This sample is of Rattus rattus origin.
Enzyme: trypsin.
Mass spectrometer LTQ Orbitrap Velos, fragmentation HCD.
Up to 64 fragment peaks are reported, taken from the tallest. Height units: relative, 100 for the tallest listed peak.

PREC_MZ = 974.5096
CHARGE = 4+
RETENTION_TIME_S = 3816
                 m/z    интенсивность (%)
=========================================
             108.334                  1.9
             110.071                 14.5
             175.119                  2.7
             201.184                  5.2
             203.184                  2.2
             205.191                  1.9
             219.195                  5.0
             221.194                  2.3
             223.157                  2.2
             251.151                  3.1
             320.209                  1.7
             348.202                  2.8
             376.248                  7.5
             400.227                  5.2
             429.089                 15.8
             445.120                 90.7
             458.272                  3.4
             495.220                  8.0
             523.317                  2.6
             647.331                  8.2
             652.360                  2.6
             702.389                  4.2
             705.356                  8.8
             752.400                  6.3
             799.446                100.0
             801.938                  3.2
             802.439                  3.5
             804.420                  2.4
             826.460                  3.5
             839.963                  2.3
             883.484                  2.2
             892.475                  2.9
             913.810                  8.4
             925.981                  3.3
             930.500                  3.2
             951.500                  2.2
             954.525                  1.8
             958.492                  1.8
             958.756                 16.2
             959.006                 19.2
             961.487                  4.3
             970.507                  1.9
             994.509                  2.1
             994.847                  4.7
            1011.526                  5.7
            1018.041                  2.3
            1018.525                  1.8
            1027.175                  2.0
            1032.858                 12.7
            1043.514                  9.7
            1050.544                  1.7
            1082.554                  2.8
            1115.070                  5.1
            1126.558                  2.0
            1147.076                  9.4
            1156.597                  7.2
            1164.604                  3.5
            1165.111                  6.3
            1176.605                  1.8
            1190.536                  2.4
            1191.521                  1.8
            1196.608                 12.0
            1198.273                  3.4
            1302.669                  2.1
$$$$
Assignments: 175.119 (y1 +R), 458.272 (y4 +PSV), 702.389 (y6 +PF), 799.446 (y7 +P), 400.227 (y7^2), 1043.514 (y9 +ED), 1156.597 (y10 +I), 647.331 (y11^2 +H), 752.400 (y13^2 +PI), 801.938 (y14^2 +V), 826.460 (y19^3), 376.248 (b1 +(itraq8)-A), 523.317 (b2 +F), 652.360 (b3 +E), 1190.536 (b7), 925.981 (b10^2 +LDK(itraq8)), 961.487 (b11^2 +A), 1018.041 (b12^2 +L), 1082.554 (b13^2 +E), 1147.076 (b14^2 +E), 1196.608 (b15^2 +V), 913.810 (b18^3 +PIH), 951.500 (b19^3 +I), 994.509 (b20^3 +E), 1032.858 (b21^3 +D), 223.157 (internal IH-28), 251.151 (internal IH), 348.202 (internal PIH), 495.220 (internal HIED), 705.356 (internal PIHIED), 110.071 (imm(H)), 802.439 (y14^2 13C), 994.847 (b20^3 13C), 1191.521 (b7 13C)
Leading candidate: (itraq8)-AFEM(ox)EFDLDK(itraq8)ALEEVPIHIEDPPFPSVR
Match probability: 99%
Other candidates: none
Modified residues: an iTRAQ 8-plex tag on the N-terminus, oxidation on M4 and an iTRAQ 8-plex tag on K10
Elemental formula: C164[13C]14H272N40[15N]2O53S
Theoretical neutral mass: 3894.0011 Da
Precursor mass error: +2.1 ppm
Backbone bonds with an ion: 19 of 27
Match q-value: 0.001